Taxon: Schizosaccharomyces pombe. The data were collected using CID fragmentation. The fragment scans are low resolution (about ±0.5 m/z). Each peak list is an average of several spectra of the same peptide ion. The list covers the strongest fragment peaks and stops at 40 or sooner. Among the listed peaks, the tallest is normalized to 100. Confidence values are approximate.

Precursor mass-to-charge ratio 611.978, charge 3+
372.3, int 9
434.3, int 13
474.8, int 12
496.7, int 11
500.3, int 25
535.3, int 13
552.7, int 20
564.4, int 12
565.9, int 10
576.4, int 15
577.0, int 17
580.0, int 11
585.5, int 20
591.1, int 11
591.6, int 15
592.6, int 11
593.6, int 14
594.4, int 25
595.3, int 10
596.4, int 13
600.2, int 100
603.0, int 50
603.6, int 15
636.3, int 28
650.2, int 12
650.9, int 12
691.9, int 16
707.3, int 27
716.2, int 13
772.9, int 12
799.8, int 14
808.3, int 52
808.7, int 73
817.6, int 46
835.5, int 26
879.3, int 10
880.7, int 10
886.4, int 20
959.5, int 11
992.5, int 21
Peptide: TVAADNNSLLQATTESAK (highly likely)
Modifications: none
Monoisotopic mass: 1832.9116 Da
Intensity explained: 48%
Protein: Probable ADP-ribosylation factor-binding protein C25H2.16c (SPBC25H2.16c, P87157)
Protein positions: 313-330
Species: Schizosaccharomyces pombe
Residues the ladder does not order: T1-V2, A3-L9, E15-K18
What each peak is:
372.3, int 9 [?]
434.3, int 13 [y4]
474.8, int 12 [y9++]
496.7, int 11 [?]
500.3, int 25 [b10++]
535.3, int 13 [y5]
552.7, int 20 [?]
564.4, int 12 [b11++]
565.9, int 10 [?]
576.4, int 15 [?]
577.0, int 17 [?]
580.0, int 11 [?]
585.5, int 20 [?]
591.1, int 11 [?]
591.6, int 15 [?]
592.6, int 11 [?]
593.6, int 14 [?]
594.4, int 25 [?]
595.3, int 10 [?]
596.4, int 13 [?]
600.2, int 100 [b12++]
603.0, int 50 [?]
603.6, int 15 [?]
636.3, int 28 [y6]
650.2, int 12 [?]
650.9, int 12 [?]
691.9, int 16 [b14-H2O++]
707.3, int 27 [y7]
716.2, int 13 [?]
772.9, int 12 [?]
799.8, int 14 [?]
808.3, int 52 [?]
808.7, int 73 [b16++ or y16-H2O++]
817.6, int 46 [y16++]
835.5, int 26 [y8]
879.3, int 10 [?]
880.7, int 10 [?]
886.4, int 20 [b9]
959.5, int 11 [?]
992.5, int 21 [?]